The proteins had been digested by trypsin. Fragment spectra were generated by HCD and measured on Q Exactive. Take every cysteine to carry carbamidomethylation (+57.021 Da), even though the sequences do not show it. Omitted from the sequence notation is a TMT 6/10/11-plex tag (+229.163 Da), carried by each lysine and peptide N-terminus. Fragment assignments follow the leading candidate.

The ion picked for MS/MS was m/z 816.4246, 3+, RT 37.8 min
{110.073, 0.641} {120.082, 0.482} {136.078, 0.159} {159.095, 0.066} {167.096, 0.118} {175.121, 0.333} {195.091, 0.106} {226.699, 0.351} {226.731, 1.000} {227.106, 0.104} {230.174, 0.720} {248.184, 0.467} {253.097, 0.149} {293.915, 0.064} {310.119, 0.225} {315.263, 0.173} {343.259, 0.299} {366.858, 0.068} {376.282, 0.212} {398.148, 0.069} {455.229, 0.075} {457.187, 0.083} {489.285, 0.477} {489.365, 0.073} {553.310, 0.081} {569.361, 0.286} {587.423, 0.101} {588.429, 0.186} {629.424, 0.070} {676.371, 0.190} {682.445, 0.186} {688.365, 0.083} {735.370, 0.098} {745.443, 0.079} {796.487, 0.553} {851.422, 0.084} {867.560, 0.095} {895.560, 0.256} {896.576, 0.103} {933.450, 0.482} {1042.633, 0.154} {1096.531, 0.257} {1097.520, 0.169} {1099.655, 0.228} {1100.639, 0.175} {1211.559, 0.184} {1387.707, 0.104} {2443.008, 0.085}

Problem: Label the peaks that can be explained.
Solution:
  175.121 y1
  489.285 y5
  735.370 y7
  933.450 y9
  1096.531 y10
  1211.559 y11
  343.259 b1
  569.361 b3
  682.445 b4
  796.487 b5
  895.560 b6
  1042.633 b7
  1099.655 b8
  676.371 b10^2
  315.263 a1
  867.560 a6
  167.096 internal GH-CO
  195.091 internal GH
  227.106 internal PE
  253.097 internal HD
  310.119 internal GHD
  457.187 internal FGHD
  553.310 internal PELNV
  110.073 imm(H)
  120.082 imm(F)
  136.078 imm(Y)
  230.174 cleaved tag
  896.576 b6 isotope
  1097.520 y10 isotope

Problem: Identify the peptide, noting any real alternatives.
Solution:
1. LPELNVFGHDYPTMDGSAVR	0.99

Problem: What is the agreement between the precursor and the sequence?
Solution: Calculation gives m/z 816.4124, hence an error of +14.9 ppm.